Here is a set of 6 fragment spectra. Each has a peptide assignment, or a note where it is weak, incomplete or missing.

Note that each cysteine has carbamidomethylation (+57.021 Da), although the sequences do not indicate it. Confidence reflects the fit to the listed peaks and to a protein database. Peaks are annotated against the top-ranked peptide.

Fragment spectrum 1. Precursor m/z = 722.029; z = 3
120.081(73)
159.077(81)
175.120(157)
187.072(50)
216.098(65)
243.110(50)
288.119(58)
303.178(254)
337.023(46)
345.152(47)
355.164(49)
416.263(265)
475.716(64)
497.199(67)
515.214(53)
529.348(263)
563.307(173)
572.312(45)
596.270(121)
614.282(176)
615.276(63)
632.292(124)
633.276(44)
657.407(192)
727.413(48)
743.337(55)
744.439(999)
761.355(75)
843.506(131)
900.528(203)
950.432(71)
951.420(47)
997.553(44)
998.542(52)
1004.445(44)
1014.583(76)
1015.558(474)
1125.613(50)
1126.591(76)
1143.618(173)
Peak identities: 744.439: y6 | 1015.558: y9 | 416.263: y3 | 529.348: y4 | 303.178: y2 | 900.528: y8 | 657.407: y5 | 614.282: b7-H2O | 563.307: y10-H2O^2 | 1143.618: y10 | 175.120: y1 | 843.506: y7 | 632.292: b7 | 159.077: b2 | 1126.591: y10-NH3 | 761.355: b8-H2O | 120.081: F immonium | 950.432: b10 | 216.098: internal SQ | 288.119: b3 | 515.214: b6-H2O | 243.110: internal NGA | 187.072: internal GE | 1125.613: y10-H2O | 727.413: y6-NH3 | 572.312: y10^2 | 1004.445: b11-NH3 | 997.553: y9-H2O
Putative peptide: TGEGSTVFNGAQN(+0.98)GVSQLIQR
Estimated probability: 98%

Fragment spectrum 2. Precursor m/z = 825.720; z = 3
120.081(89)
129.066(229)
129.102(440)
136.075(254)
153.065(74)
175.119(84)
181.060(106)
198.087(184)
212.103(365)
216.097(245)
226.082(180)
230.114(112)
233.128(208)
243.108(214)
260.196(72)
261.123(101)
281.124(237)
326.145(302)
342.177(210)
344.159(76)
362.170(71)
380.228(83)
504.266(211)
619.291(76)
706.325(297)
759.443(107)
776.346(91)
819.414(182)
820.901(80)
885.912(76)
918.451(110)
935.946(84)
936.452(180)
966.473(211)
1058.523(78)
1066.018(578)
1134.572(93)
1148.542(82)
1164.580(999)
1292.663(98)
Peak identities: 1164.580: y10 | 1066.018: y18^2 | 129.102: y1-H2O | 212.103: b3-H2O | 326.145: b4-H2O | 706.325: y6 | 136.075: Y immonium | 216.097: internal TN | 129.066: b2 | 966.473: y8 | 504.266: y4 | 233.128: internal PY-CO | 198.087: internal TN-H2O | 819.414: y7 | 936.452: y16^2 13C | 230.114: b3 | 261.123: internal PY | 1292.663: y11 | 120.081: F immonium | 935.946: y16^2 | 820.901: y14^2 | 619.291: y5 | 344.159: b4 | 260.196: y2 | 362.170: internal PYT
Putative peptide: GATNPYTEANYKPTFLSDDELK picked at isotope +1
Estimated probability: 40%
Not ruled out: GATNPYTEAN(+0.98)YKPTFLSDDELK, 35%; GATN(+0.98)PYTEANYKPTFLSDDELK, 15%

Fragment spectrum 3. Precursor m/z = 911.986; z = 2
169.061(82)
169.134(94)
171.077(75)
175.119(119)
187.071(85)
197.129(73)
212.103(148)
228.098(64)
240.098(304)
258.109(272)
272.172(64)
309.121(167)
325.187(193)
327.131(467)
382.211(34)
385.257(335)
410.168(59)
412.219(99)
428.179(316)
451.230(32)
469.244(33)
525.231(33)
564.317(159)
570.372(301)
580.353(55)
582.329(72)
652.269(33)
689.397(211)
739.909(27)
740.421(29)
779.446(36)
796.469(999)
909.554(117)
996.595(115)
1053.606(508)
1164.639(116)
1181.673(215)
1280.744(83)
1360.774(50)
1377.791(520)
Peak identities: 796.469: y7 | 1377.791: y13 | 1053.606: y10 | 327.131: b4-H2O | 385.257: y3 | 428.179: b5-H2O | 240.098: b3-H2O | 570.372: y5 | 258.109: b3 | 1181.673: y11 | 689.397: y13^2 | 325.187: internal PVQ | 175.119: y1 | 909.554: y8 | 1164.639: y11-NH3 | 412.219: internal PEGK | 169.134: internal PV-CO | 187.071: b2 | 1280.744: y12 | 169.061: b2-H2O | 197.129: internal PV | 582.329: y11-H2O^2 | 779.446: y7-NH3 | 382.211: internal PVQG | 469.244: internal PVQGS | 525.231: b6-H2O
Putative peptide: (+42.01)-GSASTPVQGSIPEGKPLR
Estimated probability: 99%

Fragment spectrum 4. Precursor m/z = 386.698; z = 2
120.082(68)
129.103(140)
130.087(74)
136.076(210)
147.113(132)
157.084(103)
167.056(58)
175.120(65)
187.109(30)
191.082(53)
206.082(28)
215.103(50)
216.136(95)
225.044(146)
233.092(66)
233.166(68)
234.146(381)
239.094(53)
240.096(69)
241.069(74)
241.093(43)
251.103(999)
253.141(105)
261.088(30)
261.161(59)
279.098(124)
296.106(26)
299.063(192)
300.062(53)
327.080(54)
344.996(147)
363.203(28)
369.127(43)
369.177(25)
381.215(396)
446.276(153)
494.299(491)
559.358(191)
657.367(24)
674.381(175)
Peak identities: 251.103: a2 | 494.299: y4 | 381.215: y3 | 234.146: y2 | 136.076: Y immonium | 129.103: y1-H2O | 147.113: y1 | 279.098: b2 | 216.136: y2-H2O | 130.087: y1-NH3 | 120.082: F immonium | 233.166: internal IF-CO | 261.161: internal IF | 261.088: b2-H2O | 363.203: y3-H2O | 657.367: y5
Putative peptide: DYIFSK
Estimated probability: 99%

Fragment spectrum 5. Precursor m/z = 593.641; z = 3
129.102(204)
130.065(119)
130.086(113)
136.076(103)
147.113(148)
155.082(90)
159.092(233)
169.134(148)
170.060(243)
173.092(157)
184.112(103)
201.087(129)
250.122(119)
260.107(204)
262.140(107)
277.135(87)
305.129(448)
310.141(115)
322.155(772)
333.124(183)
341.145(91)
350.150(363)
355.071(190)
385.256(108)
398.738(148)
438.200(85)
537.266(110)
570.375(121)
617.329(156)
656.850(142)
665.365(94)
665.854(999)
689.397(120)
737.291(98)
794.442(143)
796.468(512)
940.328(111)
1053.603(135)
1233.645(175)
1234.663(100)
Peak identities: 665.854: y12^2 | 322.155: a2 | 350.150: b2 | 159.092: W immonium | 129.102: y1-H2O | 1233.645: y11 | 617.329: y11^2 | 147.113: y1 | 794.442: y7 | 656.850: y12-H2O^2 | 310.141: internal PPD | 130.086: y1-NH3 | 537.266: internal PPDQV | 136.076: Y immonium | 665.365: internal PPDQVK | 341.145: internal PDQ | 155.082: internal GP | 438.200: internal PPDQ
Putative peptide: WYVPPDQVKGPTYTK
Estimated probability: 90%

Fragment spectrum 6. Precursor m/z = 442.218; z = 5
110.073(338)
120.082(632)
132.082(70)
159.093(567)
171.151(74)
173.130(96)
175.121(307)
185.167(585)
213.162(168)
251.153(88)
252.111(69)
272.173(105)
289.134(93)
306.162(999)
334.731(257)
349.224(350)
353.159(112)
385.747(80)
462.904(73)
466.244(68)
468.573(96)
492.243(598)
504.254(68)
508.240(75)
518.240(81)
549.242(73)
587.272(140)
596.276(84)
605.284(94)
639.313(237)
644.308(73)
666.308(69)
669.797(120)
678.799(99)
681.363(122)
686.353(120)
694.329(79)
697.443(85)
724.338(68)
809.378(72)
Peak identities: 306.162: y2 | 120.082: F immonium | 492.243: y3 | 185.167: a2 | 159.093: W immonium | 110.073: H immonium | 175.121: y1 | 639.313: y4 | 213.162: b2 | 353.159: internal TNH | 289.134: y2-NH3 | 251.153: internal HI | 549.242: y8^2 | 809.378: y6-CH4SO | 252.111: internal NH | 466.244: internal LTNH
Putative peptide: VLTNHIHTGHHSSM(+15.99)FWMR
Estimated probability: 90%

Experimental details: Sample origin: Homo sapiens. The peptides come from proteins digested with trypsin. Spectra were acquired by HCD fragmentation.